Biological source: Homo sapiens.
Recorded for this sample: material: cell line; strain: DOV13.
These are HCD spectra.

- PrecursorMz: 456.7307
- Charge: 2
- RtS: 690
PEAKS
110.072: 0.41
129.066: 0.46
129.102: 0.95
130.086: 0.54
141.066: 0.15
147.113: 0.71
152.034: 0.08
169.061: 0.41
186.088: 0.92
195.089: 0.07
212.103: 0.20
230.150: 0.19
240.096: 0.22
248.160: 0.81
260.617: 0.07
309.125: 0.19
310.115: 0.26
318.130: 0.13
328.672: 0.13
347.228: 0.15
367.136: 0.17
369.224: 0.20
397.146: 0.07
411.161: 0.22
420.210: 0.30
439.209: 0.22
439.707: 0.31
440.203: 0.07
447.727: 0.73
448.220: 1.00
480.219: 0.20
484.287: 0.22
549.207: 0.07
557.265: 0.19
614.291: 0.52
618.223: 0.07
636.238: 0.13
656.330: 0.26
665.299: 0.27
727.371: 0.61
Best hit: GQLGHGDTK
Confidence: 0.90
Elemental formula: C37H61N13O14
Share of listed intensity explained: 72%
Observed mass: 911.447 Da
Residues the ladder does not order: G1-Q2, G6-D7
Peak identities: imm H 110.072, y1-H2O+ 129.102, y1-NH3+ 130.086, y1+ 147.113, b2-NH3+ 169.061, b2+ 186.088, internal-GH 195.089, y2-H2O+ 230.150, y2+ 248.160, internal-HGD 310.115, internal-GHGD 367.136, internal-HGDT 411.161, y4+ 420.210, parent-H2O++ 447.727, parent-NH3++ 448.220, y5+ 557.265, y6+ 614.291, b7+ 665.299, y7+ 727.371